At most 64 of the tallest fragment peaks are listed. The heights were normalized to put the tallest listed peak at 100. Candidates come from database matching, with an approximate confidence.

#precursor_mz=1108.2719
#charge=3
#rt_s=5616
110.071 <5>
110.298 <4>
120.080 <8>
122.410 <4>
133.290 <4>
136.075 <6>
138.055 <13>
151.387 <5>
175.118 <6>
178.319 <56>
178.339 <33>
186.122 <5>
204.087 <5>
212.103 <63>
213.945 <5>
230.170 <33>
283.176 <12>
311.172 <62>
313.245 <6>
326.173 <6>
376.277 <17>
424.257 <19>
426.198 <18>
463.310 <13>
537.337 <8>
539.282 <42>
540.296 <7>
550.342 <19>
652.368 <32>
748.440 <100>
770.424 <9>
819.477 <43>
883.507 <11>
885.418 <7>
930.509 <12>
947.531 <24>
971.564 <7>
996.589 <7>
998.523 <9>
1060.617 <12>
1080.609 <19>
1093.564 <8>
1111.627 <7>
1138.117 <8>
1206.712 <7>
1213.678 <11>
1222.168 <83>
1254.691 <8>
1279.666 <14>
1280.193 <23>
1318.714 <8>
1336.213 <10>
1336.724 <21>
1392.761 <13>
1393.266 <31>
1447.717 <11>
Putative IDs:
1. IDPNVLLDPADEK(tmt)LLEEEIQAPTSSK(tmt) 99%
PTMs: a TMT 6/10/11-plex tag on K13 and a TMT 6/10/11-plex tag on K26; Chemical formula: C141[13C]8H246N32[15N]2O50; Theoretical neutral mass: 3321.7961 Da; Mass error: -0.7 ppm; Share of listed intensity explained: 73%; Backbone bonds with an ion: 16 of 25; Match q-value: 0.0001; Protein: RNA polymerase II-associated factor 1 homolog (PAF1, Q8N7H5); Protein positions: 94-119; Taxon: Homo sapiens
Annotation:
- 748.440: y5
- 1222.168: y18++
- 212.103: internal PN
- 311.172: internal PNV
- 819.477: y6
- 539.282: b5
- 230.170: whole tag
- 652.368: b6
- 1393.266: y21++ iso1
- 947.531: y7
- 1336.724: b22++
- 424.257: internal PNVL
- 550.342: y3
- 1080.609: y15++
- 426.198: internal DPNV
- 376.277: y1
- 1279.666: y19++
- 1392.761: y21++
- 463.310: y2
- 1060.617: y8
- 930.509: y7-NH3
- 1213.678: y18-NH3++
- 883.507: internal PADEK(tmt)L
- 1336.213: y20++
- 770.424: internal PADEK(tmt)
- 1138.117: y16++
- 1318.714: y10
- 537.337: internal PNVLL
- 326.173: b3

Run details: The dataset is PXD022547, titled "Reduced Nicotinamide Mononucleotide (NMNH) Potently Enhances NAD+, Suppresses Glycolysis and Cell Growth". The material is from Homo sapiens. Sample conditions: material: cultured cells. Digestion enzyme: trypsin. Instrument used: Orbitrap Fusion Lumos. Fragmentation used: HCD.